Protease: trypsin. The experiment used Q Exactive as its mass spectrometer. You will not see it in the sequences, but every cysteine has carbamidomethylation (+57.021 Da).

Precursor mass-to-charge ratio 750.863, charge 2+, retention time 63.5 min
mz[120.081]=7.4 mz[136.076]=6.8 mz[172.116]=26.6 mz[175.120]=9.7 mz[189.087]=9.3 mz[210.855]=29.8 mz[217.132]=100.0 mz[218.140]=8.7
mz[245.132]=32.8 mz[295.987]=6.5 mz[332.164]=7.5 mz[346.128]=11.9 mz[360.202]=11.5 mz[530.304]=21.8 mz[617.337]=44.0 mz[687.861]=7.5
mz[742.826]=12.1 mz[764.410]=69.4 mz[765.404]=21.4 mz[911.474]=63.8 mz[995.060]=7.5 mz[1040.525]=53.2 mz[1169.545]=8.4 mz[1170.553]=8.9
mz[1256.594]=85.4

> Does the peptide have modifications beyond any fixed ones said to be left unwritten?
No modifications to list.

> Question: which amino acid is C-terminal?
That is arginine (R).

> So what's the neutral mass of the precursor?
1499.711 Da, obtained as 2 × (m/z − 1.00728).

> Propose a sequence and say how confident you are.
MLSEEFFSGLGQR
Estimated confidence: very high, 99%

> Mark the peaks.
1256.594 -> y11, 764.410 -> y7, 911.474 -> y8, 1040.525 -> y9, 617.337 -> y6, 245.132 -> b2, 530.304 -> y5, 346.128 -> int(SEE), 360.202 -> y3, 175.120 -> y1, 1170.553 -> y10 13C, 1169.545 -> y10, 332.164 -> b3, 120.081 -> F immonium

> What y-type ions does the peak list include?
y1, y3, y5, y6, y7, y8, y9, y10 and y11.

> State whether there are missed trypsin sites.
No, none.

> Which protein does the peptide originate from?
DNA 3'-5' helicase (BruAb1_2078, Q57AF7), residues 423 to 435.

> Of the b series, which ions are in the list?
b2 and b3.